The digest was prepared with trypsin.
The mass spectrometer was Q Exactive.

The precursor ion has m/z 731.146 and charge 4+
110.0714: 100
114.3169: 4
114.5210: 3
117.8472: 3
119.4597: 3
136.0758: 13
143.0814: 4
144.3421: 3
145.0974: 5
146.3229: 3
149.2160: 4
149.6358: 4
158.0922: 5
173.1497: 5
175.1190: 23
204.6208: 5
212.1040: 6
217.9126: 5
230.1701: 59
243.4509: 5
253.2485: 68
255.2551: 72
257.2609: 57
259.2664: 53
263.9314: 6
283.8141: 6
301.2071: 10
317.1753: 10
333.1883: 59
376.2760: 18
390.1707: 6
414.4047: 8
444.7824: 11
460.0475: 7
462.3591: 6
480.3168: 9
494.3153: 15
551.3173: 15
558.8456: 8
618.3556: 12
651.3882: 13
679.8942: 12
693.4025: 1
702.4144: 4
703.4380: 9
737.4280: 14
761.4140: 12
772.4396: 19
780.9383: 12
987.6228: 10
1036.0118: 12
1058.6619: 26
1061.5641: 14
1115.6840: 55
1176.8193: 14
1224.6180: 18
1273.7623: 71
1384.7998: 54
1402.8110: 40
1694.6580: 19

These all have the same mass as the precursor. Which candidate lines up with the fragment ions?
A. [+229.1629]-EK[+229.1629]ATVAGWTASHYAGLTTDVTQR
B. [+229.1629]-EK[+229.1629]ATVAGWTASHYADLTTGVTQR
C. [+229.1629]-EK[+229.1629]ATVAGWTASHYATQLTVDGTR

(C)
b and y ions that find a matching peak: 12 for A, 12 for B and 14 for C.

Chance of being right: 99%
Peak assignments: H immonium = 110.0714 | Y immonium = 136.0758 | y1-17 = 158.0922 | y1 = 175.1190 | tag ion = 230.1701 | y3 = 333.1883 | b4^2 = 444.7824 | b5^2 = 494.3153 | b8^2 = 651.3882 | b9-17^2 = 693.4025 | b10^2 = 737.4280 | y7 = 761.4140 | b11^2 = 780.9383 | b5 = 987.6228 | b6 = 1058.6619 | y10 = 1061.5641 | b7 = 1115.6840 | y11 = 1224.6180 | b9-18 = 1384.7998 | b9 = 1402.8110